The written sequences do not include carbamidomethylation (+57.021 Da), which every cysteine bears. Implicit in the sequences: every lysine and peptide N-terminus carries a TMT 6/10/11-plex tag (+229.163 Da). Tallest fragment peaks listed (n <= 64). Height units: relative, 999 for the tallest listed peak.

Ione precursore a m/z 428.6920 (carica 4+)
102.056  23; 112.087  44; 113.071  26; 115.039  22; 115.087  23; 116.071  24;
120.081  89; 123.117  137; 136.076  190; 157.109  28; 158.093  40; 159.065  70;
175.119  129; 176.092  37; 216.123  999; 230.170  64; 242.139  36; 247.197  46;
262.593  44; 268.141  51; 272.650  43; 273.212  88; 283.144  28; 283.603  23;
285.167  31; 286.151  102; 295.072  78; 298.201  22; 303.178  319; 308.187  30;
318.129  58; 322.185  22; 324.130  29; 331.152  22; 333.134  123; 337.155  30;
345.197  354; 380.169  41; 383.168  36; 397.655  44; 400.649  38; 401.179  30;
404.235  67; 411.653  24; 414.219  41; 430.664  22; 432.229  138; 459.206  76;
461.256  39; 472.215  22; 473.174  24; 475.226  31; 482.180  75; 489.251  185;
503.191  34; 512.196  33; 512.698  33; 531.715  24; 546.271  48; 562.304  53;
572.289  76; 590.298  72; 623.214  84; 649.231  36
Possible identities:
- DSGTVYFEAGDQR, carrying a calcium ion in place of two protons (+37.947 Da) at an undetermined site [0.90]
Protein's organism: Mus musculus; Observed mass: 1710.739 Da
Ions assigned:
102.056  23 [n/a]; 112.087  44 [imm R-NH3]; 113.071  26 [n/a]; 115.039  22 [n/a]; 115.087  23 [n/a]; 116.071  24 [n/a];
120.081  89 [imm F]; 123.117  137 [n/a]; 136.076  190 [imm Y]; 157.109  28 [y1-H2O]; 158.093  40 [y1-NH3]; 159.065  70 [n/a];
175.119  129 [y1]; 176.092  37 [n/a]; 216.123  999 [n/a]; 230.170  64 [cleaved tag]; 242.139  36 [n/a]; 247.197  46 [n/a];
262.593  44 [n/a]; 268.141  51 [n/a]; 272.650  43 [n/a]; 273.212  88 [n/a]; 283.144  28 [n/a]; 283.603  23 [n/a];
285.167  31 [y2-H2O]; 286.151  102 [y2-NH3]; 295.072  78 [n/a]; 298.201  22 [n/a]; 303.178  319 [y2]; 308.187  30 [n/a];
318.129  58 [n/a]; 322.185  22 [n/a]; 324.130  29 [n/a]; 331.152  22 [n/a]; 333.134  123 [n/a]; 337.155  30 [n/a];
345.197  354 [b1]; 380.169  41 [n/a]; 383.168  36 [n/a]; 397.655  44 [n/a]; 400.649  38 [n/a]; 401.179  30 [y3-NH3];
404.235  67 [a2]; 411.653  24 [n/a]; 414.219  41 [b2-H2O]; 430.664  22 [y7(2+)]; 432.229  138 [b2]; 459.206  76 [n/a];
461.256  39 [a3]; 472.215  22 [n/a]; 473.174  24 [n/a]; 475.226  31 [y4]; 482.180  75 [n/a]; 489.251  185 [b3];
503.191  34 [y8-H2O(2+)]; 512.196  33 [y8(2+)]; 512.698  33 [y8(2+) M+1]; 531.715  24 [n/a]; 546.271  48 [n/a]; 562.304  53 [a4];
572.289  76 [b4-H2O]; 590.298  72 [b4]; 623.214  84 [n/a]; 649.231  36 [n/a]

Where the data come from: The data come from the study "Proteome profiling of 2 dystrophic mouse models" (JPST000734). The biological material was derived from Mus musculus. Sample conditions: strain: C57BL/6 background; material: tibialis anterior muscle; health: mixed: healthy and Duchenne muscular dystrophy models; time: 80 weeks of age; multiplexed genotypes: wild type, mdx, mdx52 (3 mice each); fraction: IEF fraction 09. The protein sample was treated with trypsin for digestion. Instrument: Q Exactive, HCD.